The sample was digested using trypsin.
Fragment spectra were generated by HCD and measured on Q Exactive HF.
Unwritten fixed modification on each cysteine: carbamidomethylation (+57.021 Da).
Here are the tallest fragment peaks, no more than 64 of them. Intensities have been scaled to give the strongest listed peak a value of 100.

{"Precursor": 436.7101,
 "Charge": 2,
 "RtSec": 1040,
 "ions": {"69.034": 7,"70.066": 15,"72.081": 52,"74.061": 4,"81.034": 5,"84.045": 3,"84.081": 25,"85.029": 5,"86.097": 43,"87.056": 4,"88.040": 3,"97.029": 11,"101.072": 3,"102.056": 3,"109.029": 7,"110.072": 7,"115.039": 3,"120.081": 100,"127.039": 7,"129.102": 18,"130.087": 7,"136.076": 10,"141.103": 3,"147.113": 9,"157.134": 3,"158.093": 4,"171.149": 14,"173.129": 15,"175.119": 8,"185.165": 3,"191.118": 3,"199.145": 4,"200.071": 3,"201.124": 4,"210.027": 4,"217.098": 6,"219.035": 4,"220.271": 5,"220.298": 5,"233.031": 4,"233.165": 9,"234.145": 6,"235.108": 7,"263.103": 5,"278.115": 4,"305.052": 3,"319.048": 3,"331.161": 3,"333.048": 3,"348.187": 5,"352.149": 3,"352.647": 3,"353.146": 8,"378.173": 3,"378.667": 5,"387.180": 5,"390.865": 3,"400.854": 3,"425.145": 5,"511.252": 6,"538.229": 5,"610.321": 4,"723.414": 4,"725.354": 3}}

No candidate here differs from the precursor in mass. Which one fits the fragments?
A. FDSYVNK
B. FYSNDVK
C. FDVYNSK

Option C. A count of matched b and y ions gives 4 for A, 2 for B and 7 for C.

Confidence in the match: confident, 99%
Explained peaks:
- V immonium, 72.081
- K-NH3 immonium, 84.081
- N immonium, 87.056
- D immonium, 88.040
- F immonium, 120.081
- y1-H2O, 129.102
- y1-NH3, 130.087
- Y immonium, 136.076
- y1, 147.113
- y2, 234.145
- a2, 235.108
- b2, 263.103
- y3-NH3, 331.161
- y3, 348.187
- y4, 511.252
- y5, 610.321
- y6, 725.354